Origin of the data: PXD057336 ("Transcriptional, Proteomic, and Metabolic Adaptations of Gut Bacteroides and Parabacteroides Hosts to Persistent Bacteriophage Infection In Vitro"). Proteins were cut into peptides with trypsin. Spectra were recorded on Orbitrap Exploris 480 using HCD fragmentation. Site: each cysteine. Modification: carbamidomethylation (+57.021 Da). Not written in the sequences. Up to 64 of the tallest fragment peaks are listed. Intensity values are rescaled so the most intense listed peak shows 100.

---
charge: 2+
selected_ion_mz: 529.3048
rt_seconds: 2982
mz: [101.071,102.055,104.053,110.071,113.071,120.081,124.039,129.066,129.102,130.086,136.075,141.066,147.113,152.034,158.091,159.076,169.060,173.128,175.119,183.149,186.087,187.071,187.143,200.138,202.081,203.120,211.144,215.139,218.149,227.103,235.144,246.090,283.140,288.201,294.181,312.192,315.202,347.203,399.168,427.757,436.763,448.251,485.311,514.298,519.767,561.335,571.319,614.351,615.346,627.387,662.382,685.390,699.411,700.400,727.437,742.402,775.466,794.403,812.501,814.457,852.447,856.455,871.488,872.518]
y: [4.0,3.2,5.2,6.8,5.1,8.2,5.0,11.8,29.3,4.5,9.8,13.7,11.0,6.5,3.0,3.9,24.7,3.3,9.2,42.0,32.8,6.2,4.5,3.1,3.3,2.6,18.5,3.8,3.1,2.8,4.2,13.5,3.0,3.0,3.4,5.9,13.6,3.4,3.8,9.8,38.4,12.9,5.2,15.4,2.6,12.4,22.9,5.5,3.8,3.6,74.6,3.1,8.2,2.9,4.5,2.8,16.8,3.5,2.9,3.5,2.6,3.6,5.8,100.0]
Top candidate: GQPITLTATR - 99%
Calculated mass: 1056.5928 Da
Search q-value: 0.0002
Stretches of unproven order: G1-Q2, A8-T9
Fragment assignments: [(101.071, "Q immonium"), (158.091, "a2"), (169.060, "b2-17"), (175.119, "y1"), (183.149, "int(PI-28)"), (186.087, "b2"), (187.143, "int(IT-28)"), (211.144, "int(PI)"), (215.139, "int(IT)"), (283.140, "b3"), (294.181, "int(PIT-18)"), (312.192, "int(PIT)"), (347.203, "y3"), (427.757, "y8-18^2+"), (436.763, "y8^2+"), (448.251, "y4"), (561.335, "y5"), (662.382, "y6"), (775.466, "y7"), (872.518, "y8")]
Likely interfering peptide: ADGSLEGLPAK (2+, m/z 529.28): y1 147.113, b2 187.071, y2 218.149, y3 315.202, y5 485.311, y6 614.351, y7 727.437, y9 871.488